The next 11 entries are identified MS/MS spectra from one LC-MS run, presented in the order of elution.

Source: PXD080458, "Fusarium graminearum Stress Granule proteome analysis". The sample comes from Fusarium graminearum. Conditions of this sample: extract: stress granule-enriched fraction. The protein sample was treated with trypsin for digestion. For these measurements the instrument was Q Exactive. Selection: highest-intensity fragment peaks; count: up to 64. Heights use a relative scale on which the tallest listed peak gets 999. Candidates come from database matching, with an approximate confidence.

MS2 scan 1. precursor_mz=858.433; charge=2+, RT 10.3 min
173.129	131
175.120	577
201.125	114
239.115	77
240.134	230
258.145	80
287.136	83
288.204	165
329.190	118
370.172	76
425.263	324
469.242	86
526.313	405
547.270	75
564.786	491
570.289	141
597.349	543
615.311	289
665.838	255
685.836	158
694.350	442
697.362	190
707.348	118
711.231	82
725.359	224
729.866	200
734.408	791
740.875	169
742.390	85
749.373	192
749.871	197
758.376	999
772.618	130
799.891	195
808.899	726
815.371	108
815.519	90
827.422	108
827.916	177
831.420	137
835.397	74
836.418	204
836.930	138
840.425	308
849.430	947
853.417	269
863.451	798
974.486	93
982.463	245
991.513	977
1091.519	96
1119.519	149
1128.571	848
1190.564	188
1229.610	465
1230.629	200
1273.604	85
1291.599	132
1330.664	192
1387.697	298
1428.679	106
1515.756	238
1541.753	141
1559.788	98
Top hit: VTGAGTTHQEHATHLR (0.99)
Elemental formula: C71H114N26O24
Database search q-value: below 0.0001
Organism: Gibberella zeae
Peak annotations: 758.376 y14²⁺; 991.513 y8; 849.430 p-H2O²⁺; 1128.571 y9; 863.451 y7; 734.408 y6; 808.899 y15²⁺; 175.120 y1; 597.349 y5; 564.786 y9²⁺; 1229.610 y10; 694.350 y12²⁺; 526.313 y4; 425.263 y3; 1387.697 y12; 615.311 y10²⁺; 853.417 b9; 665.838 y11²⁺; 982.463 b10; 1515.756 y14; 240.134 b3-H2O; 725.359 b8; 729.866 y13²⁺; 749.871 y14-NH3²⁺; 799.891 y15-H2O²⁺; 749.373 y14-H2O²⁺; 1330.664 y11; 697.362 a8; 1190.564 b12; 288.204 y2; 685.836 y12-NH3²⁺; 1119.519 b11; 570.289 b7-H2O; 1541.753 b15; 1291.599 b13; 173.129 a2; 707.348 b8-H2O; 201.125 b2; 1428.679 b14; 1091.519 a11; 974.486 y8-NH3; 469.242 b6-H2O; 1273.604 b13-H2O; 287.136 TGAG internal; 258.145 b3; 239.115 TH internal; 835.397 b9-H2O

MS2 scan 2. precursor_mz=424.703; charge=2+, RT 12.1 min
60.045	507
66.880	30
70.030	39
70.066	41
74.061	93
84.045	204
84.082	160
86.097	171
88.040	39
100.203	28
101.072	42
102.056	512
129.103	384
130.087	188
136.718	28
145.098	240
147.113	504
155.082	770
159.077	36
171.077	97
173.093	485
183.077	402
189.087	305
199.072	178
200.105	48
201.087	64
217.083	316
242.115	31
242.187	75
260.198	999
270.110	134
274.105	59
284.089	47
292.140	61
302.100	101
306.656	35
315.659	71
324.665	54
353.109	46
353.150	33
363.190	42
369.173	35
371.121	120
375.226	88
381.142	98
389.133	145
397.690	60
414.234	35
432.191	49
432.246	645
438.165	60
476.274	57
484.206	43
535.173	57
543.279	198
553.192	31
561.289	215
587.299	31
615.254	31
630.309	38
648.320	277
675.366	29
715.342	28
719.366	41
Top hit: EASEGDLK (0.99)
Elemental formula: C34H57N9O16
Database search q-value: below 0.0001
Organism: Gibberella zeae
Peak annotations: 260.198 y2; 432.246 y4; 102.056 a1; 60.045 imm(S); 147.113 y1; 173.093 a2; 183.077 b2-H2O; 129.103 y1-H2O; 217.083 SE internal; 189.087 SE-CO internal; 648.320 y6; 561.289 y5; 84.045 imm(E-H2O); 543.279 y5-H2O; 130.087 y1-NH3; 199.072 SE-H2O internal; 86.097 imm(L/I); 84.082 imm(K-NH3); 389.133 SEGD internal; 270.110 b3-H2O; 302.100 EGD internal; 375.226 y3; 242.187 y2-H2O; 315.659 y6-H2O²⁺; 201.087 b2; 274.105 SEG internal; 324.665 y6²⁺; 284.089 EGD-H2O internal; 719.366 y7; 88.040 imm(D); 630.309 y6-H2O; 159.077 AS internal; 414.234 y4-H2O

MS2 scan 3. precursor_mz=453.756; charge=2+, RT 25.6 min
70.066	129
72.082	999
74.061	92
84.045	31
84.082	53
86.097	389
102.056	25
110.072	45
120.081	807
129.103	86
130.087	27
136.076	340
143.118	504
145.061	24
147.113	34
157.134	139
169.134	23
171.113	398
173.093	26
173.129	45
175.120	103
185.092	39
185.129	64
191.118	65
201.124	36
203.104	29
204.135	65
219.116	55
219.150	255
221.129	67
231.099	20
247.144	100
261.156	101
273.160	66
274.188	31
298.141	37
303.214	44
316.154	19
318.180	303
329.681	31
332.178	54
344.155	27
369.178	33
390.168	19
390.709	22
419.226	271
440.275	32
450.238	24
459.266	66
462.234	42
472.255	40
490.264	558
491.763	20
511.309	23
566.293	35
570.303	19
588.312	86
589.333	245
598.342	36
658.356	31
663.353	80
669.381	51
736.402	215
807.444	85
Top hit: VAFVATGGGK (0.99)
Elemental formula: C41H67N11O12
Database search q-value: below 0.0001
Organism: Gibberella zeae
Peak annotations: 72.082 imm(V); 120.081 imm(F); 490.264 y6; 143.118 a2; 171.113 b2; 318.180 b3; 419.226 y5; 219.150 FV-CO internal; 589.333 b6; 736.402 y8; 261.156 y3; 247.144 FV internal; 74.061 imm(T); 129.103 y1-H2O; 807.444 y9; 204.135 y2; 84.082 imm(K-NH3); 472.255 y6-H2O; 147.113 y1; 130.087 y1-NH3; 173.093 AT internal
Further peaks fit a co-eluting peptide: ALDSIYGSTTEASAHKR, 4+, precursor 452.48. Ions: 175.120 y1; 185.129 b2; 303.214 y2; 440.275 y3; 511.309 y4; 598.342 y5; 669.381 y6

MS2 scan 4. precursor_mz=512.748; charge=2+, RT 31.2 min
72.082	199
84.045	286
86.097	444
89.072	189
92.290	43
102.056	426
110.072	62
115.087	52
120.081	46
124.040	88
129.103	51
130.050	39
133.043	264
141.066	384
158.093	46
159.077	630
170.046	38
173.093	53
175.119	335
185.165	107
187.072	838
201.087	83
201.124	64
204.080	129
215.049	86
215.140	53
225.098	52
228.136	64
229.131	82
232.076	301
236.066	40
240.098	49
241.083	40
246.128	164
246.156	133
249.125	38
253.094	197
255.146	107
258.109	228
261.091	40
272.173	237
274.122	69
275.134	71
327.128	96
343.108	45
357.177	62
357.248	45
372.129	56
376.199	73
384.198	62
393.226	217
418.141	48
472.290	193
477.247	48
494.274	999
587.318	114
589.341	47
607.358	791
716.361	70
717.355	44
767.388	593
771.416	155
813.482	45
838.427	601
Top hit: GEAC[+57.0215]ITFAR (0.99)
Elemental formula: C43H69N13O14S
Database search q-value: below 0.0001
Organism: Gibberella zeae
Peak annotations: 494.274 y4; 187.072 b2; 607.358 y5; 159.077 a2; 838.427 y7; 767.388 y6; 86.097 imm(L/I); 102.056 imm(E); 175.119 y1; 232.076 AC[+57.0215] internal; 84.045 imm(E-H2O); 133.043 imm(C(cam)); 258.109 b3; 393.226 y3; 246.128 C[+57.0215]I-CO internal; 246.156 y2; 204.080 AC[+57.0215]-CO internal; 201.087 EA internal; 229.131 y2-NH3; 376.199 y3-NH3; 274.122 C[+57.0215]I internal; 384.198 y6²⁺; 173.093 EA-CO internal; 215.140 IT internal; 240.098 b3-H2O; 418.141 b4; 477.247 y4-NH3; 158.093 y1-NH3; 120.081 imm(F); 249.125 TF internal
Further peaks fit a co-eluting peptide: VQEMEAEEDSLPR, 3+, precursor 511.57. Ions: 228.136 b2; 272.173 y2; 357.177 b3; 472.290 y4; 587.318 y5; 716.361 y6

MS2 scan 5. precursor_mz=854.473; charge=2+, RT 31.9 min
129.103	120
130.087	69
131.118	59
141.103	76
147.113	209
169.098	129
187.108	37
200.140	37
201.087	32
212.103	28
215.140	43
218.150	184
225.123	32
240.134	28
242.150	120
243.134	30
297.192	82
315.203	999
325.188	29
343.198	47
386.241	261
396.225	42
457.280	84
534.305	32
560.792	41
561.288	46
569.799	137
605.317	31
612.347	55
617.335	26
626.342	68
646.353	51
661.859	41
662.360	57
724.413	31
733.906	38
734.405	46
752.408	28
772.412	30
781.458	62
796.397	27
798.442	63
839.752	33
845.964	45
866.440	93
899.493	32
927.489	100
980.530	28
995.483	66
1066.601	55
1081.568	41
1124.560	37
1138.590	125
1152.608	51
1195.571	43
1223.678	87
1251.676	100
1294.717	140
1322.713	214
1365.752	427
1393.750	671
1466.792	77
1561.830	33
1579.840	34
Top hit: LQTALDREPNIAAPAK (0.99)
Elemental formula: C74H126N22O24
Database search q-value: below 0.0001
Organism: Gibberella zeae
Peak annotations: 315.203 y3; 1393.750 b13; 1365.752 y13; 386.241 y4; 1322.713 b12; 147.113 y1; 218.150 y2; 1294.717 y12; 569.799 b10²⁺; 169.098 AP internal; 1138.590 b10; 242.150 b2; 129.103 y1-H2O; 1251.676 b11; 927.489 b8; 1223.678 a11; 457.280 y5; 297.192 y3-H2O; 1466.792 y14; 141.103 AP-CO internal; 130.087 y1-NH3; 626.342 b11²⁺; 798.442 b7; 781.458 y8; 662.360 b12²⁺ isotope; 1066.601 y10; 343.198 b3; 561.288 b10-NH3²⁺; 734.405 y14²⁺ isotope; 845.964 p-NH3²⁺; 396.225 b4-H2O; 560.792 b10-H2O²⁺; 661.859 b12²⁺; 733.906 y14²⁺; 200.140 y2-H2O; 1561.830 b15; 899.493 a8; 225.123 b2-NH3; 772.412 b15-H2O²⁺; 325.188 b3-H2O; 240.134 AAP internal; 212.103 PN internal; 617.335 b11-H2O²⁺

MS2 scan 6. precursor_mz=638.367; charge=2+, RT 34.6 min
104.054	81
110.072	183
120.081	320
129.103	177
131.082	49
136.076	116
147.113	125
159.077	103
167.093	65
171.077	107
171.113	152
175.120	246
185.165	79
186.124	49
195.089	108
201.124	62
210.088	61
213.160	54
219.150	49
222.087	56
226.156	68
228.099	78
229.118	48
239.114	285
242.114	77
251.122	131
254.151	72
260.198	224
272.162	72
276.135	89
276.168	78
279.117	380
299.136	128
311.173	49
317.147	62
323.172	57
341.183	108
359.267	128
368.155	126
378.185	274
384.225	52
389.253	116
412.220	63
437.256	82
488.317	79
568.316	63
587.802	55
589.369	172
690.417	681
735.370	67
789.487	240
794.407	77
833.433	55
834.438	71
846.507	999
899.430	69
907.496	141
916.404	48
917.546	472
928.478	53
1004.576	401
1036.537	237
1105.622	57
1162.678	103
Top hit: LGTSAGVTTVITR (0.99)
Elemental formula: C54H98N16O19
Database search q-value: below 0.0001
Organism: Gibberella zeae
Peak annotations: 846.507 y8; 690.417 y6; 917.546 y9; 1004.576 y10; 175.120 y1; 789.487 y7; 589.369 y5; 171.113 b2; 389.253 y3; 341.183 b4-H2O; 159.077 GT internal; 488.317 y4; 185.165 VI-CO internal; 276.168 y2; 254.151 b3-H2O; 272.162 b3; 412.220 b5-H2O; 568.316 b7-H2O; 317.147 GTSA internal; 201.124 VT internal; 1105.622 y11; 213.160 VI internal; 131.082 GT-CO internal

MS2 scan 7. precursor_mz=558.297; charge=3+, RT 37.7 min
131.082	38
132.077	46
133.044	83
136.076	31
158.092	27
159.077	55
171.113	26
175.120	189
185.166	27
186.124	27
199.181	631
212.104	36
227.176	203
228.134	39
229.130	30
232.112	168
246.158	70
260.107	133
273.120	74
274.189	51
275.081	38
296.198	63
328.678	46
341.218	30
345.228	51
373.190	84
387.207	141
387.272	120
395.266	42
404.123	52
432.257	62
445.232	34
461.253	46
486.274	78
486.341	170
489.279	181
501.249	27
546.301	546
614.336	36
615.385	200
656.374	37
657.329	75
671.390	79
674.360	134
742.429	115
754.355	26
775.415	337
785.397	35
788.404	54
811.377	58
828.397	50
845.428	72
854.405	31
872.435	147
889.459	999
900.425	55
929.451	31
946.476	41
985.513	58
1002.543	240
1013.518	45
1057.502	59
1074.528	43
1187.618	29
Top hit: LIC[+57.0215]VIGATGNQGGSVAR (0.99)
Elemental formula: C69H121N23O23S
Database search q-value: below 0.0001
Organism: Gibberella zeae
Peak annotations: 199.181 a2; 546.301 y6; 227.176 b2; 175.120 y1; 489.279 y5; 232.112 C[+57.0215]V-CO internal; 387.207 b3; 674.360 y7; 260.107 C[+57.0215]V internal; 373.190 IC[+57.0215]V internal; 133.044 imm(C(cam)); 486.274 b4; 657.329 y7-NH3; 273.120 TGN internal; 845.428 y9; 246.158 y2; 432.257 y4; 1057.502 y12-NH3; 159.077 TG internal; 788.404 y8; 345.228 y3; 828.397 y9-NH3; 328.678 y7-H2O²⁺; 1074.528 y12; 946.476 y10; 131.082 TG-CO internal; 656.374 b6; 929.451 y10-NH3; 229.130 y2-NH3; 1187.618 y13; 158.092 y1-NH3; 171.113 IG internal
Further peaks fit a co-eluting peptide: ILNC[+57.0215]EVLVR, 2+, precursor 558.32. Ions: 274.189 y2; 341.218 b3; 387.272 y3; 486.341 y4; 501.249 b4; 615.385 y5; 775.415 y6; 889.459 y7; 1002.543 y8

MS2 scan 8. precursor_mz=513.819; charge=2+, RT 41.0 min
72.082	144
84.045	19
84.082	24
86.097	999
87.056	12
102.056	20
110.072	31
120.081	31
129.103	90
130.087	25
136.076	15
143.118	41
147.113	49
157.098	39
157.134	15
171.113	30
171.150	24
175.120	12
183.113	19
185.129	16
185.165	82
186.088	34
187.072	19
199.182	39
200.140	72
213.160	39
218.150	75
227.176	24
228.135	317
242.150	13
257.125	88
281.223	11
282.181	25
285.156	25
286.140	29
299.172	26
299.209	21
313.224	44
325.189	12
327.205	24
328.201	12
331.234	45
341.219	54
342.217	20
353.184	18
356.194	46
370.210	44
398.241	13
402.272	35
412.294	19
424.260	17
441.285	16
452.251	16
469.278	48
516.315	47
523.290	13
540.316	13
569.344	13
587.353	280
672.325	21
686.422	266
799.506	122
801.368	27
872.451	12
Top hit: GGILVANALAK (0.99)
Elemental formula: C46H83N13O13
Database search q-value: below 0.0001
Peak annotations: 86.097 imm(L/I); 228.135 b3; 587.353 y6; 686.422 y7; 72.082 imm(V); 799.506 y8; 129.103 y1-H2O; 257.125 ANA internal; 185.165 LV-CO internal; 218.150 y2; 200.140 a3; 341.219 b4; 147.113 y1; 516.315 y5; 356.194 VANA internal; 331.234 y3; 313.224 y3-H2O; 370.210 ANAL internal; 143.118 GI-CO internal; 199.182 IL-CO internal; 213.160 LV internal; 402.272 y4; 186.088 AN internal; 171.113 GI internal; 299.172 NAL internal; 285.156 VAN internal; 130.087 y1-NH3; 84.082 imm(K-NH3); 227.176 IL internal; 185.129 AL internal; 157.134 AL-CO internal; 398.241 LVAN internal; 87.056 a2

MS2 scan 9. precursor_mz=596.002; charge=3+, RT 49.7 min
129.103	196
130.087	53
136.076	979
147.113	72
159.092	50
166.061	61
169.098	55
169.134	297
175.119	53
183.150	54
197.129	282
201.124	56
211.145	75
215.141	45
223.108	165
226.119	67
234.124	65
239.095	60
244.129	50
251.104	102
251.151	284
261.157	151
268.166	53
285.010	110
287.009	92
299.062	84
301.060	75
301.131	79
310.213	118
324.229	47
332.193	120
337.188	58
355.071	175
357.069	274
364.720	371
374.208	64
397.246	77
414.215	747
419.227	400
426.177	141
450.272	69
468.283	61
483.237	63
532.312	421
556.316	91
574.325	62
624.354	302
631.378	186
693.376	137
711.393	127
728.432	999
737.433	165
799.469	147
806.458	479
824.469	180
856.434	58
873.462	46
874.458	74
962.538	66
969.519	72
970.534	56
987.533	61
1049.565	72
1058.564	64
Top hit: IHYPLISYAPVISANK (0.99)
Elemental formula: C85H132N20O22
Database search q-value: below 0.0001
Organism: Gibberella zeae
Peak annotations: 728.432 y7; 136.076 imm(Y); 414.215 b3; 806.458 b7-H2O; 532.312 y5; 419.227 y4; 364.720 y7²⁺; 624.354 b5; 169.134 PV-CO internal; 251.151 b2; 197.129 PV internal; 129.103 y1-H2O; 631.378 y6; 824.469 b7; 737.433 b6; 223.108 SY-CO internal; 261.157 y2; 799.469 y8; 332.193 y3; 310.213 PVI internal; 251.104 SY internal; 301.131 HY internal; 397.246 PVIS internal; 211.145 PL internal; 969.519 b8-H2O; 147.113 y1; 1049.565 y10; 962.538 y9; 374.208 YPL internal; 1058.564 b9; 574.325 PLISY internal; 987.533 b8; 468.283 PVISA internal; 201.124 IS internal; 169.098 AP internal; 183.150 PL-CO internal; 130.087 y1-NH3; 268.166 APV internal; 244.129 y2-NH3; 324.229 PLI internal

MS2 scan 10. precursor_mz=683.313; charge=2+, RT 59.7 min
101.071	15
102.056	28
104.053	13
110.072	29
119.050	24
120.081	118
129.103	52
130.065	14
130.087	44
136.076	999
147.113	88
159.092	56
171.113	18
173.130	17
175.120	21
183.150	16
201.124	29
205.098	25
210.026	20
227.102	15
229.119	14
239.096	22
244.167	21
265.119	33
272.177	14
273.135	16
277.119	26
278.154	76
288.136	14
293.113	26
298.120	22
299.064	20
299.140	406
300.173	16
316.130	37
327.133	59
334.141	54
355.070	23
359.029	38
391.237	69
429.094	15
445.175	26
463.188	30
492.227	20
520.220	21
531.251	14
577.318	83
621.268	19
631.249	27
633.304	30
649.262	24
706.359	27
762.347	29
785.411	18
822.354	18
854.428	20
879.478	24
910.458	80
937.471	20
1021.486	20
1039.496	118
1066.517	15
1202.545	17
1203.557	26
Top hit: YYEGFEWLMK (0.99)
Elemental formula: C67H88N12O17S
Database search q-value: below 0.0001
Organism: Gibberella zeae
Peak annotations: 136.076 imm(Y); 299.140 a2; 120.081 imm(F); 1039.496 y8; 147.113 y1; 577.318 y4; 910.458 y7; 278.154 y2; 391.237 y3; 327.133 b2; 159.092 imm(W); 334.141 EGF internal; 129.103 y1-H2O; 130.087 y1-NH3; 316.130 EW internal; 265.119 YE-CO internal; 102.056 imm(E); 706.359 y5; 277.119 FE internal; 293.113 YE internal; 1203.557 y9 isotope; 205.098 GF internal; 298.120 EW-H2O internal; 520.220 GFEW internal; 1021.486 y8-H2O; 1202.545 y9; 300.173 WL internal; 272.177 WL-CO internal; 288.136 EW-CO internal; 104.053 imm(M)

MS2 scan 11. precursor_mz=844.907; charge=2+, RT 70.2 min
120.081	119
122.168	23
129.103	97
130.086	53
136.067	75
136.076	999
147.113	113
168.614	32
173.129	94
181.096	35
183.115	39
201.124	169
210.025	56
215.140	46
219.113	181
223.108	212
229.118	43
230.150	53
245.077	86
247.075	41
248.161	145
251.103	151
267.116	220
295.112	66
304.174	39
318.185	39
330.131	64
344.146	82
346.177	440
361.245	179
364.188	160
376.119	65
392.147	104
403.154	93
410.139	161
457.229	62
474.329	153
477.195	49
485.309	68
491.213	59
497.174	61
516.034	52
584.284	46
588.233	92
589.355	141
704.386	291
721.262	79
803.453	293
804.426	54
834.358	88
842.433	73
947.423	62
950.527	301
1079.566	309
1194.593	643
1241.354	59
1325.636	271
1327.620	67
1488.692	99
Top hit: LSYMDEFVDDLLTK (0.99)
Elemental formula: C76H117N15O26S
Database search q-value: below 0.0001
Organism: Gibberella zeae
Peak annotations: 136.076 imm(Y); 1194.593 y10; 346.177 b3-H2O; 1079.566 y9; 950.527 y8; 803.453 y7; 704.386 y6; 1325.636 y11; 267.116 YM-CO internal; 223.108 SY-CO internal; 361.245 y3; 201.124 b2; 410.139 YMD internal; 364.188 b3; 474.329 y4; 251.103 SY internal; 248.161 y2; 589.355 y5; 120.081 imm(F); 147.113 y1; 392.147 DEF internal; 1488.692 y12; 129.103 y1-H2O; 173.129 a2; 245.077 DE internal; 344.146 DDL internal; 295.112 YM internal; 376.119 MDE internal; 330.131 VDD internal; 457.229 DDLL internal; 497.174 SYMD internal; 491.213 DEFV internal; 130.086 y1-NH3; 230.150 y2-H2O; 215.140 LT internal; 229.118 DL internal; 247.075 MD internal; 183.115 b2-H2O